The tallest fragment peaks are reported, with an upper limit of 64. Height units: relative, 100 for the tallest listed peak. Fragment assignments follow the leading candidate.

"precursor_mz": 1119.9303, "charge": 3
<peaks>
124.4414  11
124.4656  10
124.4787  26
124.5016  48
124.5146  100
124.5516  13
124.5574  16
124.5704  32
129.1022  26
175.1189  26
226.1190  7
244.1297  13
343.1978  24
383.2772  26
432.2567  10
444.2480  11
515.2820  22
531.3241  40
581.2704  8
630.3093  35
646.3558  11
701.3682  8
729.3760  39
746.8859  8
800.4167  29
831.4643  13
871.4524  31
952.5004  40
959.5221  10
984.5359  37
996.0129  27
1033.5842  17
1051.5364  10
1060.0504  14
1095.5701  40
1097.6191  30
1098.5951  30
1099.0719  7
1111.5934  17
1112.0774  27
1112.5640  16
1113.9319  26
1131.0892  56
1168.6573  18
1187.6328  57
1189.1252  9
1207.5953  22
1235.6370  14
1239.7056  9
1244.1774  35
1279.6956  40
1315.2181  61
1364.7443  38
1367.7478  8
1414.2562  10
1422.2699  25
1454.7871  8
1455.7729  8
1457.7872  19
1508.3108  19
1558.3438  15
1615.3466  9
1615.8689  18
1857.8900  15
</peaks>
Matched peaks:
175.1189,y1 +R
432.2567,y4 +GSI
531.3241,y5 +V
646.3558,y6 +D
831.4643,y8 +GK
959.5221,y9 +Q
1235.6370,y11 +FE
746.8859,y13++ +KE
952.5004,y17++
996.0129,y18++ +S
1060.0504,y19++ +Q
1095.5701,y20++ +A
1131.0892,y21++ +A
1187.6328,y22++ +L
1244.1774,y23++ +L
1279.6956,y24++ +A
1315.2181,y25++ +A
1364.7443,y26++ +V
1422.2699,y27++ +D
1457.7872,y28++ +A
1508.3108,y29++ +T
1615.3466,y31++ +DV
244.1297,b2 +KD
343.1978,b3 +V
444.2480,b4 +T
515.2820,b5 +A
630.3093,b6 +D
729.3760,b7 +V
800.4167,b8 +A
871.4524,b9 +A
984.5359,b10 +L
1097.6191,b11 +L
1168.6573,b12 +A
1239.7056,b13 +A
1367.7478,b14 +Q
1454.7871,b15 +S
1051.5364,y19-NH3++
226.1190,b2-H2O
1113.9319,parent-H2O+++
Ranking: {"KDVTADVAALLAAQSPSVQKEFEQGKDVGSIR": 0.99}
Elemental formula: C145H241N41O50
Calculated mass: 3356.7576 Da
Mass error: +3.4 ppm
Share of listed intensity explained: 64%
Measured neutral mass: 3356.769 Da
Residues whose order the peaks leave open: P16-Q19, K20-E21, F22-E23, G25-K26, G29-I31

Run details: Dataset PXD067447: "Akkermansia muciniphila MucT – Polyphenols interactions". This sample is of Akkermansia muciniphila ATCC BAA-835 origin. Sample conditions: strain: MucT (ATCC BAA-835); material: cells; medium: basal medium; treatment: vehicle control; time: 12 h. Digested with trypsin. Instrument: Orbitrap Exploris 480; fragmentation: HCD.